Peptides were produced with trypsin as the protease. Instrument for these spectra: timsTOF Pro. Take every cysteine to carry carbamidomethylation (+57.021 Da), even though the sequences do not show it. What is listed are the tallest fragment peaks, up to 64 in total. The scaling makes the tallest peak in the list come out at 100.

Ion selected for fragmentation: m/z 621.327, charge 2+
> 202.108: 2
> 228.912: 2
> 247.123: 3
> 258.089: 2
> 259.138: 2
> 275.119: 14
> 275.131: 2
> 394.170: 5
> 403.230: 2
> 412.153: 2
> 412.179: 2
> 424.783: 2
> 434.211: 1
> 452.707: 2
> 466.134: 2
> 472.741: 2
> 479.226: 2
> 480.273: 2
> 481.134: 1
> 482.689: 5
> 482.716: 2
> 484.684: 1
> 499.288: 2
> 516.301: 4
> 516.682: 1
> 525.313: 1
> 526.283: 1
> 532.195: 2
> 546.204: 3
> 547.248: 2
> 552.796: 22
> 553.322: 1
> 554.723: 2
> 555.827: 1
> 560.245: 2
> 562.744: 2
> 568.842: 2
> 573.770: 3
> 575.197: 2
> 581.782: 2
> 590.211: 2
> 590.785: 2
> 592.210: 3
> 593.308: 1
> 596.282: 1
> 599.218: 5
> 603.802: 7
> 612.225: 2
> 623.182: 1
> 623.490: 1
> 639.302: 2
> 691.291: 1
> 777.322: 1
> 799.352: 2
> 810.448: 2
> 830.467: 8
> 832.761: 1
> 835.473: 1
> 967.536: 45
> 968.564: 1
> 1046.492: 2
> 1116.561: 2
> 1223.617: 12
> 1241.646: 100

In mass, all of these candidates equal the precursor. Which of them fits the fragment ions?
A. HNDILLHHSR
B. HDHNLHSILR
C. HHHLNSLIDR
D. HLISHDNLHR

Option C, HHHLNSLIDR. The matched b and y ions number 2 for A, 1 for B, 6 for C and 1 for D.

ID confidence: 0.99
Peak identities: 275.119 is b2, 394.170 is b3-H2O, 403.230 is y3, 412.179 is b3, 499.288 is y4-NH3, 516.301 is y4, 552.796 is y9(2+), 639.302 is b5, 830.467 is y7, 967.536 is y8, 1241.646 is precursor